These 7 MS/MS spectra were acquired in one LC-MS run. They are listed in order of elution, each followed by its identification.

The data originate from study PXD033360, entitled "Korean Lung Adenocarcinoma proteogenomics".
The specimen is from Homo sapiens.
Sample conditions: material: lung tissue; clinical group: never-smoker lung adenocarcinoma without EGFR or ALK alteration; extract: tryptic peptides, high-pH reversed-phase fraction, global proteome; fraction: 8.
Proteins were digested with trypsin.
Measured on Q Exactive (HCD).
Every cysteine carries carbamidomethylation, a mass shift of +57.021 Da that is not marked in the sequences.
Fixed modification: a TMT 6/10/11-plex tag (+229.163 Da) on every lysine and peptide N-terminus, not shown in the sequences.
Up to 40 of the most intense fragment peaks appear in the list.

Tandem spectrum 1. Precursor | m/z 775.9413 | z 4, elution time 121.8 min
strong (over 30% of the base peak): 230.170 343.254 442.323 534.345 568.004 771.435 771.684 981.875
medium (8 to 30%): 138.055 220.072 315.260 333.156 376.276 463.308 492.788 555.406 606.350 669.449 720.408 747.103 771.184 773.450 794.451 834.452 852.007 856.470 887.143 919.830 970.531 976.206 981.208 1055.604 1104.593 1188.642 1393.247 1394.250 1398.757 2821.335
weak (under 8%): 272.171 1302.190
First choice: LVINSGNGAVEDRKPSGLNGEASK picked at isotope +1 99%
Fragment ions: cleaved tag at 230.170 | b1 at 343.254 | prec-NH3 4+ at 771.435 | y12 3+ at 568.004 | b2 at 442.323 | y3 at 534.345 | prec-NH3 4+ iso1 at 771.684 | y2 at 463.308 | b3 at 555.406 | y1 at 376.276 | y13 3+ at 606.350 | y5 at 720.408 | prec-H2O 4+ at 771.184 | y11 2+ at 773.450 | a1 at 315.260 | y6 at 834.452 | b9 at 1055.604 | y23 3+ at 919.830 | b4 at 669.449 | y10 at 1188.642

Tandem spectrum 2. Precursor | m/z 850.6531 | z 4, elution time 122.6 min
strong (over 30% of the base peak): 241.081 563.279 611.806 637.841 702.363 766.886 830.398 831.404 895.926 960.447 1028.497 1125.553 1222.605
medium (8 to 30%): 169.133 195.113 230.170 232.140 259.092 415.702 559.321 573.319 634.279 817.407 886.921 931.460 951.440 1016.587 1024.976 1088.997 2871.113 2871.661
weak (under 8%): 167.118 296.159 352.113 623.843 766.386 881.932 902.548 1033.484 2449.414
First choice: KWENEEEEEEEEQPPPTPVSGEEGR picked at isotope +1 99%
Fragment ions: y11 2+ at 563.279 | b9 2+ at 831.404 | y11 at 1125.553 | b10 2+ at 895.926 | y12 2+ at 611.806 | y10 at 1028.497 | y8 at 830.398 | y12 at 1222.605 | b8 2+ at 766.886 | b6 2+ at 637.841 | b7 2+ at 702.363 | b11 2+ at 960.447 | internal EE-H2O at 241.081 | b12 2+ at 1024.976 | y6 at 634.279 | b13 2+ at 1088.997 | b11-H2O 2+ at 951.440 | b5 2+ at 573.319 | internal EE at 259.092 | b4 at 1016.587 | b10-H2O 2+ at 886.921 | cleaved tag at 230.170 | y8 2+ at 415.702 | internal PP at 195.113 | y2 at 232.140 | internal PP-CO at 167.118 | internal PPT at 296.159 | b3 at 902.548

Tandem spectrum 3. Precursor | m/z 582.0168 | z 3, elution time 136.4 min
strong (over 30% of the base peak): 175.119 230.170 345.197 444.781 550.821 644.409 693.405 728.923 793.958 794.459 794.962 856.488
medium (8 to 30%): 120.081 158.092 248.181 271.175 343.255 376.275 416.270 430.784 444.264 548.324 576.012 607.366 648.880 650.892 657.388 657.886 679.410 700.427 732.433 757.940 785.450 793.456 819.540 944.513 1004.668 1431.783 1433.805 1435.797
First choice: DVSKPDLTAALR 99%
Fragment ions: b6 2+ at 550.821 | cleaved tag at 230.170 | y1 at 175.119 | y6 at 644.409 | b9 2+ at 693.405 | y8 at 856.488 | b4 2+ at 444.781 | b1 at 345.197 | b10 2+ at 728.923 | y11 2+ at 700.427 | b8 2+ at 657.886 | b7 2+ at 607.366 | b8-H2O 2+ at 648.880 | b2 at 444.264 | y1-NH3 at 158.092 | y10 2+ at 650.892 | a2 at 416.270 | prec-H2O 3+ at 576.012 | y2-NH3 at 271.175

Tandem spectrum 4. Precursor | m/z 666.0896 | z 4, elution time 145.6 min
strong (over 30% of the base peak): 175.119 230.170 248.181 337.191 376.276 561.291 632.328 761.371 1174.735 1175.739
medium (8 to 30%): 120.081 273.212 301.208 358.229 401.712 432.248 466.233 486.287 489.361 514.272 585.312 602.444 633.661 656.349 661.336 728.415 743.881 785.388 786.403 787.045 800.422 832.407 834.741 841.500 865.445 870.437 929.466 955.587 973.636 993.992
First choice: AMEAEAAGLREQLEEEAAARER picked at isotope +2 99%
Fragment ions: cleaved tag at 230.170 | y6 2+ at 337.191 | b3 at 561.291 | y1 at 175.119 | b5 at 761.371 | b4 at 632.328 | b12 2+ at 743.881 | y5-NH3 at 585.312 | y17 3+ at 633.661 | y6-NH3 at 656.349 | y7 2+ at 401.712 | b1 at 301.208 | b6 at 832.407 | b15 2+ at 929.466 | y15-NH3 2+ at 870.437 | y4-NH3 at 514.272 | b16 2+ at 993.992 | b2 at 432.248 | y7-NH3 at 785.388 | y8 2+ at 466.233 | prec-NH3 4+ at 661.336 | b13 2+ at 800.422 | y21 3+ at 787.045 | a1 at 273.212

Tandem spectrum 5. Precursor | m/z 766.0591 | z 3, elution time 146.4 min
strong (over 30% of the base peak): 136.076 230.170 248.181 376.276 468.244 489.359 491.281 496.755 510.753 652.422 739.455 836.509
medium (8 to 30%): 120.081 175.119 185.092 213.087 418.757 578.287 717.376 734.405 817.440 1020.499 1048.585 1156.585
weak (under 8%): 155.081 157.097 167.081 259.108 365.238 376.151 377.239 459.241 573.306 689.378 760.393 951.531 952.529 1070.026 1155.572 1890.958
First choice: FGGPEM[+15.9949]YGYPDPSYLK picked at isotope +1 90%
Fragment ions: y1 at 376.276 | cleaved tag at 230.170 | y5 at 836.509 | y2 at 489.359 | y3 at 652.422 | y4 at 739.455 | Y immonium at 136.076 | b3 at 491.281 | b5 at 717.376 | b8-CH4SO at 1020.499 | internal PS at 185.092 | internal PD at 213.087 | y5 2+ at 418.757 | F immonium at 120.081 | y7 at 1048.585 | b1 at 377.239 | internal PS-H2O at 167.081 | y6 iso1 at 952.529 | internal YPD at 376.151 | a5 at 689.378 | internal GP at 155.081 | internal PS-CO at 157.097 | y6 at 951.531

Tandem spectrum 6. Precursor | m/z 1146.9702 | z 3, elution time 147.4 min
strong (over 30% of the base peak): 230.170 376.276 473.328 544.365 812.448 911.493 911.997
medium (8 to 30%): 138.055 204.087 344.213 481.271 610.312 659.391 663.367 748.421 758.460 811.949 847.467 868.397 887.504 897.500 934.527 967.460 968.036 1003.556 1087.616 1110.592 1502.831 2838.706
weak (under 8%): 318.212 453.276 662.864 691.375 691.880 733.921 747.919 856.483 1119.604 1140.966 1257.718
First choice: NHEEEVKGLQAQIASSGLTVEVDAPK picked at isotope +2 99%
Fragment ions: y2 at 473.328 | y3 at 544.365 | cleaved tag at 230.170 | b12 2+ iso1 at 911.997 | b12 2+ at 911.493 | y1 at 376.276 | b10 2+ iso1 at 812.448 | b10 2+ at 811.949 | y8 at 1087.616 | b11 2+ at 847.467 | b9 2+ iso1 at 748.421 | y4 at 659.391 | b1 at 344.213 | y6 at 887.504 | b13 2+ at 968.036 | b5 at 868.397 | y5 at 758.460 | b2 at 481.271 | b7 2+ iso1 at 663.367 | b14 2+ at 1003.556 | b3 at 610.312 | b17-NH3 2+ at 1110.592 | y13 at 1502.831 | b6 at 967.460 | b9 2+ at 747.919 | b7 2+ at 662.864 | b8 2+ iso1 at 691.880 | y10 at 1257.718 | a2 at 453.276 | b8 2+ at 691.375

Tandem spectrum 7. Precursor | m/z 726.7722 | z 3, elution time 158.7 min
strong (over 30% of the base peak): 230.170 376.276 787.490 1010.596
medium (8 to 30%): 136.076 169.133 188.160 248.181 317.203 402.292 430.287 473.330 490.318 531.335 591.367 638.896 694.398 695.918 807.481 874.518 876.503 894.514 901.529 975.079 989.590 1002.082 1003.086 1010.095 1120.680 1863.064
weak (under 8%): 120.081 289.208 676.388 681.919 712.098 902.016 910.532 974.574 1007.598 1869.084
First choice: SLTYLSILRNPVTNK picked at isotope +1 99%
Fragment ions: cleaved tag at 230.170 | y5 at 787.490 | y1 at 376.276 | y3 at 591.367 | b6 at 894.514 | b1 at 317.203 | b3 at 531.335 | b4 at 694.398 | b5 at 807.481 | b6-H2O at 876.503 | b2 at 430.287 | b9 2+ at 638.896 | b7-H2O at 989.590 | y6 at 901.529 | Y immonium at 136.076 | y2 at 490.318 | y13 2+ at 874.518 | b10 2+ at 695.918 | b8 at 1120.680 | a2 at 402.292 | a1 at 289.208 | b7 at 1007.598 | b4-H2O at 676.388